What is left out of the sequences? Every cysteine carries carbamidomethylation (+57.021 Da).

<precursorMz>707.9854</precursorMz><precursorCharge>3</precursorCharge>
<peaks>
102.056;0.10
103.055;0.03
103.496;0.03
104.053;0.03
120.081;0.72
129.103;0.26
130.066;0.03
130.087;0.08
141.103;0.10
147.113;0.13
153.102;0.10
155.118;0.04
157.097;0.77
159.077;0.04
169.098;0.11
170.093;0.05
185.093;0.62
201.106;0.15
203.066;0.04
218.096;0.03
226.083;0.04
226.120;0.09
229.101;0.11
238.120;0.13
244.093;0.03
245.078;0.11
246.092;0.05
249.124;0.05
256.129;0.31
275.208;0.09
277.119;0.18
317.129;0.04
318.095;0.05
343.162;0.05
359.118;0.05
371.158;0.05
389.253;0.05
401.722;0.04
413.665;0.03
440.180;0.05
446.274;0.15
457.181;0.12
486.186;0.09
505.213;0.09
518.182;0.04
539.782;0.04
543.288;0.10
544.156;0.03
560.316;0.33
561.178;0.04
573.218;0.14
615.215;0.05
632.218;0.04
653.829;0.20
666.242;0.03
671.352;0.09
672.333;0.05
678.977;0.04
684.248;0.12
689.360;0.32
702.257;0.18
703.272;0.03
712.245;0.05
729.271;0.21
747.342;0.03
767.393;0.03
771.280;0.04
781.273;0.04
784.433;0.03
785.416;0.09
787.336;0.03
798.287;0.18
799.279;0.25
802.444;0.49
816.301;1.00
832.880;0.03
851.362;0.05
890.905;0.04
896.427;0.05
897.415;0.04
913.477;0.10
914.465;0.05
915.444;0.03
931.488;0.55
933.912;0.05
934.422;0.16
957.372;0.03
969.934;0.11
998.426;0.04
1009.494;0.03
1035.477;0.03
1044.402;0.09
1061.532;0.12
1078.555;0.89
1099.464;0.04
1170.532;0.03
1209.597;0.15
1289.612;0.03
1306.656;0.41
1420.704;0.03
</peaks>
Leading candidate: SPASDDENPMFELENGNKK
Chance of being right: 0.95
Modifications: none | Precursor error: +1.1 ppm | Intensity explained: 85% | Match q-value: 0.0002 | Order not shown by the fragments: none
What each peak is:
816.30: b8
1078.56: y9
157.10: a2
120.08: imm(F)
185.09: b2
931.49: y8
802.44: y7
1306.66: y11
560.32: y5
689.36: y6
256.13: b3
129.10: y1-H2O
799.28: b8-NH3
653.83: y11++
798.29: b8-H2O
277.12: internal FE
702.26: b7
1209.60: y10
201.11: internal PM-CO
446.27: y4
573.22: b6
238.12: b3-H2O
147.11: y1
684.25: b7-H2O
1061.53: y9-NH3
229.10: internal PM
169.10: internal PA
245.08: internal DE
913.48: y8-H2O
141.10: internal PA-CO
543.29: y5-NH3
102.06: imm(E)
1044.40: b10
785.42: y7-NH3
505.21: internal PMFE
486.19: internal PASDD
671.35: y6-H2O
275.21: y2
130.09: y1-NH3
389.25: y3
672.33: y6-NH3
318.10: internal SDD
933.91: y16++
249.12: internal FE-CO
359.12: internal DEN
914.47: y8-NH3
440.18: b5-H2O
343.16: b4
371.16: internal PASD
226.08: internal EN-H2O
159.08: internal AS
678.98: y18+++
203.07: internal SD
539.78: y9++
401.72: y7++
1420.70: y12
832.88: y14++
1289.61: y11-NH3
784.43: y7-H2O
244.09: internal EN
747.34: internal PMFELE
104.05: imm(M)

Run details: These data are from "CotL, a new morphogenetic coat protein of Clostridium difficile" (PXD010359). This one is from Clostridioides difficile 630. Conditions of this sample: strain: 630; material: spores; extract: total spore proteins, urea 8 M. The protease here was trypsin. Fragment spectra were generated by HCD and measured on Q Exactive HF.